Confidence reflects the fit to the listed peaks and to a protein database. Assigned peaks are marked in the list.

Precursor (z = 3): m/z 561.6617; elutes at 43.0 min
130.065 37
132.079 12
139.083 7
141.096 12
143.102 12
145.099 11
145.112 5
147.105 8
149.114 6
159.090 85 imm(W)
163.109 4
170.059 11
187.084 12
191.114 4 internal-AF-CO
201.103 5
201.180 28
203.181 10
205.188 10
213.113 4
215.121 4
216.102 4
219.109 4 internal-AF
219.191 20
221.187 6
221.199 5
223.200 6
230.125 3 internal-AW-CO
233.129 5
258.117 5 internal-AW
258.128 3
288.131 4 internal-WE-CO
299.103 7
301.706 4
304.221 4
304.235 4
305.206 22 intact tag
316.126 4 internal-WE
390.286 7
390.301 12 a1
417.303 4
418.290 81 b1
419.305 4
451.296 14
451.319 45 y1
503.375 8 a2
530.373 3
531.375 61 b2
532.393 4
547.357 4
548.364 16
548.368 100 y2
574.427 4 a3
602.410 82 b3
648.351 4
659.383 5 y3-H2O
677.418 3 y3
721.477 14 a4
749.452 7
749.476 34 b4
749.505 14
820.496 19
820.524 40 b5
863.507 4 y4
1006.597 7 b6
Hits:
1) (+304.21)-IIAFAWEPK(+304.21): 0.99
Monoisotopic mass: 1682.0017 Da
Bonds covered: 8 of 8
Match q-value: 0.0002

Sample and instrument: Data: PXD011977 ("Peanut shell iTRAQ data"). Source organism: Arachis hypogaea. Sample details: run type: fraction series; material: shell; extract: high-pH reversed-phase peptide fraction; itraq channels: mixed treatment conditions. Protein cleavage by trypsin. Which instrument? TripleTOF 5600.